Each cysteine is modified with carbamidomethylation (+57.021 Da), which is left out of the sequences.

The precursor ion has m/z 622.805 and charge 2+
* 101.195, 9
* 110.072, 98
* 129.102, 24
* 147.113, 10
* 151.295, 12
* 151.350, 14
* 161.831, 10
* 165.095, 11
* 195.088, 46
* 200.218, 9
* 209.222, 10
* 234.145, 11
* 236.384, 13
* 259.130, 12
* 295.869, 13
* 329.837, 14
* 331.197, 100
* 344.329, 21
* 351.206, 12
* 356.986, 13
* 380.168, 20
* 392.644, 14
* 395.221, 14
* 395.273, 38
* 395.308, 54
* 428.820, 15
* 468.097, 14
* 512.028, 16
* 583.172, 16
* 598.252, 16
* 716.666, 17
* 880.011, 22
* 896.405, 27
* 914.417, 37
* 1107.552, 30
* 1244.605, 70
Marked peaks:
imm. H	110.072
y1-H2O+	129.102
y1+	147.113
b2+	195.088
y2+	234.145
y3+	331.197
b5+	380.168
b10-H2O+	896.405
b10+	914.417
y12+	1107.552
parent+	1244.605
Peptide call: HGGGAFSGKDPSK
Confidence in the match: 0.99
Modifications: none; Explained intensity: 54%; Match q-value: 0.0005; Observed mass: 1243.595 Da; Residues whose order the peaks leave open: G3-A5, F6-D10

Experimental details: Sample conditions: organism: Treponema phagedenis; material: cell pellet. The sample was digested using trypsin. Acquisition instrument: Q Exactive.